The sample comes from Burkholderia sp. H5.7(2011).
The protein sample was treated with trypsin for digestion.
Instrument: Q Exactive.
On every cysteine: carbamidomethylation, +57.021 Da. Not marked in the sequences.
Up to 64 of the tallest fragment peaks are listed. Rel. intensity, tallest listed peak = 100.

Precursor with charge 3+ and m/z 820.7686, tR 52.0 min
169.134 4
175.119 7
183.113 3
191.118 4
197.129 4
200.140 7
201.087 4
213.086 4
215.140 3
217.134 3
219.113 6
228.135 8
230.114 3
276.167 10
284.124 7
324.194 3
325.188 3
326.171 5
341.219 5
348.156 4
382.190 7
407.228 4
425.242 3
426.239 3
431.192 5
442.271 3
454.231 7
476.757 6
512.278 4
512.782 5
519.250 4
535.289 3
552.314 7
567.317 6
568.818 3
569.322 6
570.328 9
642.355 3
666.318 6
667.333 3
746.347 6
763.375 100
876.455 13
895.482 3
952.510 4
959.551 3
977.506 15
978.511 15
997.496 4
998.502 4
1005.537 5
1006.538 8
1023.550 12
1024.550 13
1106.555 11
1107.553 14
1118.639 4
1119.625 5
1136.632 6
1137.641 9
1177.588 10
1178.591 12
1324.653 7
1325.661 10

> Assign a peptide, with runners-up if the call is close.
{"QVLTQPVEGAIFAETIPFNETR": 0.99}

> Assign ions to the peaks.
y1 175.119
y2 276.167
y4 519.250
y5 666.318
y6 763.375
y6++ 382.190
y7 876.455
y8 977.506
y9 1106.555
y10 1177.588
y11 1324.653
b2 228.135
b3 341.219
b4 442.271
b5 570.328
b8 895.482
b9 952.510
b10 1023.550
b11 1136.632
y6-NH3 746.347
b3-NH3 324.194
b4-NH3 425.242
b5-H2O 552.314
b10-H2O 1005.537
a2 200.140
internal PV-CO 169.134
internal FA-CO 191.118
internal PV 197.129
internal AE 201.087
internal LT 215.140
internal FA 219.113
internal TQ 230.114
internal QPV 325.188
internal PVE 326.171
internal FAE 348.156
internal QPVE 454.231
internal PVEGAI 567.317
y8 isotope 978.511
b10 isotope 1024.550
y9 isotope 1107.553
y10 isotope 1178.591
y11 isotope 1325.661